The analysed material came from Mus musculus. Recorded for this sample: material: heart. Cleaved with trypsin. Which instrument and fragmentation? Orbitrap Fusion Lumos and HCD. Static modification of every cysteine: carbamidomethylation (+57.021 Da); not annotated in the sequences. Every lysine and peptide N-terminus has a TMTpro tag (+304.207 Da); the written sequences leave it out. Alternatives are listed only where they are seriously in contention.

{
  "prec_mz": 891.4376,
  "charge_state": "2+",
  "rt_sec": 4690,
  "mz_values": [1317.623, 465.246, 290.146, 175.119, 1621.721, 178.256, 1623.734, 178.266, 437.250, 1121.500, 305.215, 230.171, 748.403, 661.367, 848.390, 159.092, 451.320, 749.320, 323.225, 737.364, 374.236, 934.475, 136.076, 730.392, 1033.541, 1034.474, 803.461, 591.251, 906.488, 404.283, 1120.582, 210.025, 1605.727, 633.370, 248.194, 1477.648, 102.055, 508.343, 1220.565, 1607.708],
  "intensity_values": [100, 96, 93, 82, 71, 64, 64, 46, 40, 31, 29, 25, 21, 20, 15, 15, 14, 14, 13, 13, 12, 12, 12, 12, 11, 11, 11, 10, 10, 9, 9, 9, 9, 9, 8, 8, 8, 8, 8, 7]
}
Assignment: CPVSWVSAWDDR
P(correct): 99%
Other candidates: none in contention
PTMs: only the fixed ones
Chemical formula: C73[13C]7H117N19[15N]2O23S
Monoisotopic mass: 1780.8527 Da
Bonds covered: 10 of 11
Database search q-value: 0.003
Observed mass: 1780.861 Da
Residues whose order the peaks leave open: W9-D10
Identified fragments:
m/z 159.09: immonium W
m/z 175.12: y1
m/z 290.15: y2
m/z 305.22: intact tag
m/z 437.25: a1
m/z 465.25: b1
m/z 591.25: y4
m/z 633.37: a3
m/z 661.37: b3
m/z 730.39: b4-H2O
m/z 748.40: b4
m/z 749.32: y6
m/z 848.39: y7
m/z 906.49: a5
m/z 934.48: b5
m/z 1033.54: b6
m/z 1034.47: y8
m/z 1120.58: b7
m/z 1121.50: y9
m/z 1220.57: y10
m/z 1317.62: y11